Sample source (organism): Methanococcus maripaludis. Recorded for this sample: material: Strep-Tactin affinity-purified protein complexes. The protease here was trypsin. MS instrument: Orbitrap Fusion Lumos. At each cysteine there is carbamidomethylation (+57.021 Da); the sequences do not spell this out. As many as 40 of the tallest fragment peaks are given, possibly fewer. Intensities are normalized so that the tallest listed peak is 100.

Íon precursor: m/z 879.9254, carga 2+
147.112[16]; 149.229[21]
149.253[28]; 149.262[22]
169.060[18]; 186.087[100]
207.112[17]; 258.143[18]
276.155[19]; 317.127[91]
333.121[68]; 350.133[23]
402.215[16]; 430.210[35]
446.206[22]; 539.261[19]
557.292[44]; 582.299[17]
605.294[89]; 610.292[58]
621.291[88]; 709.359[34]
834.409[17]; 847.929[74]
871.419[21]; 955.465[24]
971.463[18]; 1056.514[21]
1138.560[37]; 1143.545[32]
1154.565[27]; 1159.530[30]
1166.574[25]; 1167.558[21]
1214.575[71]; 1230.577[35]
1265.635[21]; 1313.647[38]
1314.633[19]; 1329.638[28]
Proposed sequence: ANM[Oxidation]IVASTHNVPTMEK - high
Elemental formula: C73H123N21O25S2
Bonds covered: 10 of 15
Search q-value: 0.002
Neutral mass: 1757.836 Da
Residues whose order the peaks leave open: A1-N2, H9-V11, P12-M14
Ions assigned: 147.11 [y1], 276.16 [y2], 605.29 [y5], 955.47 [y8], 1056.51 [y9], 1143.55 [y10], 1214.58 [y11], 1313.65 [y12], 186.09 [b2], 333.12 [b3], 446.21 [b4], 1154.57 [b11], 258.14 [y2-H2O], 169.06 [b2-NH3], 847.93 [precursor-CH4SO++], 871.42 [precursor-NH3++]